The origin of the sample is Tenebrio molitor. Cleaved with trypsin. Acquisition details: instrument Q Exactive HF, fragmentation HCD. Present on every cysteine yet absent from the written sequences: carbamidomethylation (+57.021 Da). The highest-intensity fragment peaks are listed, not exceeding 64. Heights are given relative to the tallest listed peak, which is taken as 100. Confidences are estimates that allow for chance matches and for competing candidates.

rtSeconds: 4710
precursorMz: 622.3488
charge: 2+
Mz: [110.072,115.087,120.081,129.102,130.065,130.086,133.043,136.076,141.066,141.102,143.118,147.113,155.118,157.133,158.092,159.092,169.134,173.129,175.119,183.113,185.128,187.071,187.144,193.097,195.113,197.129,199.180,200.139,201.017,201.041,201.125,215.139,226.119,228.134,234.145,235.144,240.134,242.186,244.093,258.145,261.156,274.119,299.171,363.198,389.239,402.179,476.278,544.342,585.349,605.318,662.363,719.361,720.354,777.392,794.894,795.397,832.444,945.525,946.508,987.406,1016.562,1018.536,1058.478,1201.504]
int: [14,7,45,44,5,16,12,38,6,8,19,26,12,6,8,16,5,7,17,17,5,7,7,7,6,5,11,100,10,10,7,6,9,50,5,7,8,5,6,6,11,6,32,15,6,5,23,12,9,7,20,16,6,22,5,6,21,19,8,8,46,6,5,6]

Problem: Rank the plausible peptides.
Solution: NIALLNESLEK - very high

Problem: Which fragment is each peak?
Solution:
ion	m/z
y1	147.113
y3	389.239
y5	605.318
y6	719.361
y7	832.444
y8	945.525
y9	1016.562
b2	228.134
b3	299.171
y1-H2O	129.102
y1-NH3	130.086
y2-H2O	258.145
a2	200.139
Probably mixed in: CNLRPCEGVDWITSR (3+, m/z 621.63): y1 175.119, y3 363.198, y5 662.363, y6 777.392, b10 1201.504